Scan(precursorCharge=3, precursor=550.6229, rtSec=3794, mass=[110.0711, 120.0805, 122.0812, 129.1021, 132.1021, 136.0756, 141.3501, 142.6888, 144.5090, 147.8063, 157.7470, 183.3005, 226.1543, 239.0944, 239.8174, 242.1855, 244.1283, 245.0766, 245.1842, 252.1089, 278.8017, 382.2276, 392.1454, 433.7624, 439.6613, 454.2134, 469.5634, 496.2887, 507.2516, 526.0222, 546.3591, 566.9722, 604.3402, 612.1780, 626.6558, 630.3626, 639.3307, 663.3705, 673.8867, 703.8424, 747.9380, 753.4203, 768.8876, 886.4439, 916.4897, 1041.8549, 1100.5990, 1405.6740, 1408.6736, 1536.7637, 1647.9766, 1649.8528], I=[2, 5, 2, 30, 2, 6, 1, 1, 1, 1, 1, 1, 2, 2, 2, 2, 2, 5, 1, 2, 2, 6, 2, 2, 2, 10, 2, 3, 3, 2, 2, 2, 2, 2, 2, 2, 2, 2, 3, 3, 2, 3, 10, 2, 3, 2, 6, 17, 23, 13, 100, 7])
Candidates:
- LKDEFTYEKGGHLI, almost certain, 99%
Chemical formula: C76H116N18O23 | Error: +0.5 ppm | Matched intensity: 32% | Bond coverage: 7 of 13 | From protein: E3 ubiquitin-protein ligase RNF13 (RNF13, O43567) | Protein's organism: Homo sapiens | Residues whose order the peaks leave open: D3-T6, E8-K9, G10-H12
Marked peaks: imm. H = 110.0711, imm. F = 120.0805, y1 = 132.1021, imm. Y = 136.0756, b2 = 242.1855, y2 = 245.1842, internal GGH = 252.1089, internal DEF = 392.1454, y5 = 496.2887, y7 = 753.4203, y13^2 = 768.8876, y8 = 916.4897, b12 = 1405.6740, y12 = 1408.6736, y13 = 1536.7637, prec = 1649.8528

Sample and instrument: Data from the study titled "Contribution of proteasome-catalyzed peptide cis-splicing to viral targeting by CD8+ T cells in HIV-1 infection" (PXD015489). The sample comes from Homo sapiens. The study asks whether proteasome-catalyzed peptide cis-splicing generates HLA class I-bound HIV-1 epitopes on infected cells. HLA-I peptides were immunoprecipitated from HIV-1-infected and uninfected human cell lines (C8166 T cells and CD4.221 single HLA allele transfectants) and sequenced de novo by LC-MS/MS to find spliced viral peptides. Recorded for this sample: strain: CD4.221 HLA-C*03:03 transfectant; material: B cell line cells; treatment: HIV-1 NL4-3 infection; extract: HLA class I-bound peptides (W6/32 immunoprecipitation). Proteolytic digestion was not part of the sample preparation. Acquired on Orbitrap Fusion Lumos.